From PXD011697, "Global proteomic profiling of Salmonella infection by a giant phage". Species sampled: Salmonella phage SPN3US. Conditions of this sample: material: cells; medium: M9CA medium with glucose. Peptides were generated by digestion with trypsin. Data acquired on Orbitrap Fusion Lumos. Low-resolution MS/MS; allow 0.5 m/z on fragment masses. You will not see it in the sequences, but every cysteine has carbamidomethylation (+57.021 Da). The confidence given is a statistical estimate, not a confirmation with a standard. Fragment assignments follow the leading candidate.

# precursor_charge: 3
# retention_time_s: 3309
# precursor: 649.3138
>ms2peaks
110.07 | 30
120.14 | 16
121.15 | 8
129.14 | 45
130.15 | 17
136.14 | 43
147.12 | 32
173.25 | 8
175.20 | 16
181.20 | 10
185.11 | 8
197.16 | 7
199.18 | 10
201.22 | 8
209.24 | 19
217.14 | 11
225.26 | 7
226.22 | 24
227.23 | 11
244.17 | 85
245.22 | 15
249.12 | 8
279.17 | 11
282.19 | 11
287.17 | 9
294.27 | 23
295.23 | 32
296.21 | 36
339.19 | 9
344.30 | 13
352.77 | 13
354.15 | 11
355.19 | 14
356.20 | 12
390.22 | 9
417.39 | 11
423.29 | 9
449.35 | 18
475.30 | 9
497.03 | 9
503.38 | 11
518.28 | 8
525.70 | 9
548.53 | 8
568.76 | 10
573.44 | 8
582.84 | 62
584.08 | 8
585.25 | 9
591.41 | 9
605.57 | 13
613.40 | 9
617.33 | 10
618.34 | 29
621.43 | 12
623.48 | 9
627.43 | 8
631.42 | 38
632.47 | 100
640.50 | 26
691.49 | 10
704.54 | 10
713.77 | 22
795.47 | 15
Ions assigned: y1 +K (147.12) | y2 +P (244.17) | b2 +HA (209.24) | b3 +S (296.21) | b6 +ASH (591.41) | b7(2+) +L (352.77) | b8(2+) +E (417.39) | b10(2+) +CG (525.70) | b11(2+) +N (582.84) | b12(2+) +V (632.47) | b13(2+) +Y (713.77) | b14(2+) +Y (795.47) | y1-H2O (129.14) | y2-H2O (226.22) | y9-H2O(2+) (548.53) | a2 (181.20) | y3-H2O or a4 (339.19) | imm. H (110.07) | imm. Y (136.14)
Interpretation: HASASHLECGNVYYIPK (confidence 99%)
Modified residues: only the fixed ones
Chemical formula: C86H128N24O26S
Explained intensity: 51%
Cleavages seen: 12 of 16
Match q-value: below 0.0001
From protein: Uncharacterized protein (SPN3US_0077, G5DEH0)
Protein's organism: Salmonella phage
Observed mass: 1944.920 Da
Residues the ladder does not order: H1-A2, A4-H6, C9-G10